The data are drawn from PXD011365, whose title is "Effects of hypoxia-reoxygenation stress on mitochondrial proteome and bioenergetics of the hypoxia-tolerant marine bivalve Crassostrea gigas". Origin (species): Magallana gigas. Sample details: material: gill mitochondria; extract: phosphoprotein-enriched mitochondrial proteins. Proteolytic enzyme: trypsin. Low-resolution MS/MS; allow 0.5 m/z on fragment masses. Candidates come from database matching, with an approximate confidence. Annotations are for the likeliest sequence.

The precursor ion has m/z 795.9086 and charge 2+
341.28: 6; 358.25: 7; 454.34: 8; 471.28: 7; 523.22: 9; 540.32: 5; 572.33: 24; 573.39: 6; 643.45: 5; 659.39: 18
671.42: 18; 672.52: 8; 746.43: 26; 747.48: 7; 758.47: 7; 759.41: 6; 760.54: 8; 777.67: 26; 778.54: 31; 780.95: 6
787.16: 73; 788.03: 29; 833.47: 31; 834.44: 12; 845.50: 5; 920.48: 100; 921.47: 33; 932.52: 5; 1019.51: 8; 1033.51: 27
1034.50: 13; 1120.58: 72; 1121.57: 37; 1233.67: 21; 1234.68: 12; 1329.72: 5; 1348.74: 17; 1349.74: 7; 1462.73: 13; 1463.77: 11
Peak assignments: {"y5+": 572.33, "y6+": 659.39, "y7+": 746.43, "y8+": 833.47, "y9+": 920.48, "y10+": 1033.51, "y11+": 1120.58, "y12+": 1233.67, "y13+": 1348.74, "y14+": 1462.73, "b3+": 358.25, "b4+": 471.28, "b6+": 671.42, "b7+": 758.47, "b8+": 845.50, "b9+": 932.52, "b10+": 1019.51, "b13+": 1329.72, "b3-NH3+": 341.28, "b4-NH3+": 454.34, "b5-H2O+": 540.32, "a6+": 643.45, "precursor-H2O++": 787.16, "y5+ M+1": 573.39, "b6+ M+1": 672.52, "y7+ M+1": 747.48, "y8+ M+1": 834.44, "y9+ M+1": 921.47, "y10+ M+1": 1034.50, "y11+ M+1": 1121.57, "y12+ M+1": 1234.68, "y13+ M+1": 1349.74, "y14+ M+1": 1463.77}
Proposed peptide: KNDISISSSSPNVSR
Certainty: secure, 99%
Modifications: none
Formula: C64H111N21O26
Calculated mass: 1589.8009 Da
Intensity explained: 85%
Cleavages seen: 11 of 14
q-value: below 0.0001
From protein: Na(+)/H(+) exchange regulatory cofactor NHE-RF1 (CGI_10018985, K1RDG2)
Species: Magallana gigas
Observed mass: 1589.803 Da
Residues the ladder does not order: P11-V13, S14-R15